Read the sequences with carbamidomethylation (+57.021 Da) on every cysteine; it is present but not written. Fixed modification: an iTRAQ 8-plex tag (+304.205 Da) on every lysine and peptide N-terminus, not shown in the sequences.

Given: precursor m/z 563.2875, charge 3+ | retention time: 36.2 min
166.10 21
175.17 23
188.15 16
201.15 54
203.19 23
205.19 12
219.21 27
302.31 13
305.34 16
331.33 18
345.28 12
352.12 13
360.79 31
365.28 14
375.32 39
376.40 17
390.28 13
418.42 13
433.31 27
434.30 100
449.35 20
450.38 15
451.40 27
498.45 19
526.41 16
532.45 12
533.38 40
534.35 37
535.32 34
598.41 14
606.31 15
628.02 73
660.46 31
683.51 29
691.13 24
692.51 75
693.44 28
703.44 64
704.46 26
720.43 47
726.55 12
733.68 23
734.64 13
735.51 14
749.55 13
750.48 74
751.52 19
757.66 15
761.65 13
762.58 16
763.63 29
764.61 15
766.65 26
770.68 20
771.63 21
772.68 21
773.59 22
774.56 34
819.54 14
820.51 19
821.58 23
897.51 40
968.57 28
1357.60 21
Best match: EVCGFAPYERR
Conf.: secure
Theoretical neutral mass: 1686.8455 Da
Bond coverage: 7 of 10
Residues the ladder does not order: V2-C3, P7-E9
Interpreted peaks:
175.17: y1
331.33: y2
720.43: y5
360.79: y5++
498.45: y8++
628.02: y10++
434.30: b1
750.48: b4
897.51: b5
449.35: b5++
968.57: b6
1357.60: b9
757.66: b10++
533.38: b2 or b7++
751.52: b4 iso1

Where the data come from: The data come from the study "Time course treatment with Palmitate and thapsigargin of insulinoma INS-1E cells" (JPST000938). The sample derives from Rattus rattus. Recorded for this sample: material: INS-1E insulinoma cells; strain: INS-1E. Proteins were cut into peptides with trypsin. The instrument was LTQ Orbitrap Velos, and the fragmentation method was CID. The fragment scans are low resolution (about ±0.5 m/z).